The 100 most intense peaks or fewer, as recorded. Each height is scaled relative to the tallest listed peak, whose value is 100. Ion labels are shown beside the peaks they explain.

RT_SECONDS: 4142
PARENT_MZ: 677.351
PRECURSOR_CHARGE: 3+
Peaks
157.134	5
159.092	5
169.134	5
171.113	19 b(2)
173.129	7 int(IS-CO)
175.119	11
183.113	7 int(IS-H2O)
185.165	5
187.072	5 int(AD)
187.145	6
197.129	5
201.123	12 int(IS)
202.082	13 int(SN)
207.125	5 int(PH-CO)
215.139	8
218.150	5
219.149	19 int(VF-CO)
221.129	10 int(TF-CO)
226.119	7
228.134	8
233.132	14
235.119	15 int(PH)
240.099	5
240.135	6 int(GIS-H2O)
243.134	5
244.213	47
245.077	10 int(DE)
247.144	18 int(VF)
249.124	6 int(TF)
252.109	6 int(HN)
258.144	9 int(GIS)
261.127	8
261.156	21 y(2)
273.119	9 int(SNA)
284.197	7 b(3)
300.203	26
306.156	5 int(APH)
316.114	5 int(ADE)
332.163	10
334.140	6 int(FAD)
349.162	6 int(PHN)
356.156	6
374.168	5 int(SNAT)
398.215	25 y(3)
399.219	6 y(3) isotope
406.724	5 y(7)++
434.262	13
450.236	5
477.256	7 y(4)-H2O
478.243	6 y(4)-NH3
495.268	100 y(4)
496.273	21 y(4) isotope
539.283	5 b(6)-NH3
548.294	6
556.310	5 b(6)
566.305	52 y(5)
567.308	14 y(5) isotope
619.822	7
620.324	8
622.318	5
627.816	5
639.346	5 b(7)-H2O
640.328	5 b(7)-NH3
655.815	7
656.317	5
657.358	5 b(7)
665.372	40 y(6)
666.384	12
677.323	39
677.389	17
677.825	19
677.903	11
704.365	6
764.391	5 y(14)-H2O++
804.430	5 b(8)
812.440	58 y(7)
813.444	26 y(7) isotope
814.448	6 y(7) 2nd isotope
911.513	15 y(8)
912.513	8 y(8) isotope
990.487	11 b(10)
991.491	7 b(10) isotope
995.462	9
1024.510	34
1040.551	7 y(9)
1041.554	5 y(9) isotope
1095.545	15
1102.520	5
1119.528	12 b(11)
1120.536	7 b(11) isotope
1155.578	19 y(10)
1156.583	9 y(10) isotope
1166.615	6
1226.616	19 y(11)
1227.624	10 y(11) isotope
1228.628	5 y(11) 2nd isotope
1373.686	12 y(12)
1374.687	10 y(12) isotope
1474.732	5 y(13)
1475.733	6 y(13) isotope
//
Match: LGISNATFADEVFVAPHNK (prob. 99%)
Calculated monoisotopic mass: 2029.0269 Da
Matched intensity: 65%
Cleavages seen: 14 of 18
From protein: Shwachman-Bodian-Diamond family protein (EHI_151360, C4LSH8)
Residues: 35-53

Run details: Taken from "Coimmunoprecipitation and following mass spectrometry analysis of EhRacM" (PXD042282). The biological material was derived from Entamoeba histolytica HM-1:IMSS. Experimental condition: strain: HM-1:IMSS; material: trophozoites; genotype: HA-EhRacM overexpression; treatment: DSP crosslinking; medium: BIS medium; extract: anti-HA co-immunoprecipitation eluate. Proteins were proteolysed with trypsin. The peptides were measured on Orbitrap Fusion Lumos.